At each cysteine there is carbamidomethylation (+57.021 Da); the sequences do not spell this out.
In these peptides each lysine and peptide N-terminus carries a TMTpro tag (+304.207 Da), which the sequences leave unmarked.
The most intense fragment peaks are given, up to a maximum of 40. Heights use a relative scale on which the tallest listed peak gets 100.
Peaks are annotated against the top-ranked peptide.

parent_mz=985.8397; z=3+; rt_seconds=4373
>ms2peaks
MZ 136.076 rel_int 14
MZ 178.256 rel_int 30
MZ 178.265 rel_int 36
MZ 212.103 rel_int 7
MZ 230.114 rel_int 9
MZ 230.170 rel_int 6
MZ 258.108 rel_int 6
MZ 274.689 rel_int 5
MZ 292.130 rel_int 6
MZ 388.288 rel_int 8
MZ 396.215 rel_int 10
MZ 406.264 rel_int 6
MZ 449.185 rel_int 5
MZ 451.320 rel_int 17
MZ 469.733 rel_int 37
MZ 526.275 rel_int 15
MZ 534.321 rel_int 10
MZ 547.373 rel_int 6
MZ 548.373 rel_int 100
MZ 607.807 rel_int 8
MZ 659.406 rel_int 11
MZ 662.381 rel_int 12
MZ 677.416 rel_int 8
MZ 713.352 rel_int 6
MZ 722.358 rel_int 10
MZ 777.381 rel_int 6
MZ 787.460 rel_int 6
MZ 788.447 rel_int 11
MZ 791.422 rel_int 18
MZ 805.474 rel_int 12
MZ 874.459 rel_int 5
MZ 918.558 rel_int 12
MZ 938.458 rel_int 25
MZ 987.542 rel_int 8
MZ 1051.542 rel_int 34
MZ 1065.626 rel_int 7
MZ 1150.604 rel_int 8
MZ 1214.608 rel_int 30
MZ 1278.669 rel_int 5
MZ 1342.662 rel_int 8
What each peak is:
451.320: y1 +K
548.373: y2 +P
274.689: y2²⁺
677.416: y3 +E
805.474: y4 +Q
918.558: y5 +I
1065.626: y6 +F
406.264: b1 +T
534.321: b2 +Q
662.381: b3 +Q
791.422: b4 +E
938.458: b5 +M[Oxidation]
1051.542: b6 +L
1214.608: b7 +Y
1342.662: b8 +Q
659.406: y3-H2O
787.460: y4-H2O
788.447: y4-NH3
874.459: b5-CH4SO
987.542: b6-CH4SO
1150.604: b7-CH4SO
1278.669: b8-CH4SO
212.103: internal QT-H2O
230.114: internal QT
258.108: internal QE
292.130: internal YQ
136.076: imm Y
Best candidate: TQQEM[Oxidation]LYQTQMSTFIQEPK
Posterior probability: 0.99
Mods: oxidation on M5; Elemental formula: C117[13C]14H209N27[15N]4O41S2; Calculated mass: 2954.5015 Da; Mass error: -1.4 ppm; Bonds covered: 14 of 18; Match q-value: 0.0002; Protein match: Titin (Ttn, A2ASS6); Protein positions: 1185-1203; Species: Mus musculus; Residues whose order the peaks leave open: T9-T13

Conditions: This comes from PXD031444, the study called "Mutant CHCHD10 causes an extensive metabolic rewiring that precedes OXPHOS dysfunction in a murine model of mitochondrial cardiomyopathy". Species of origin: Mus musculus. Recorded for this sample: material: heart. Protease used: trypsin. Acquisition: HCD on Orbitrap Fusion Lumos.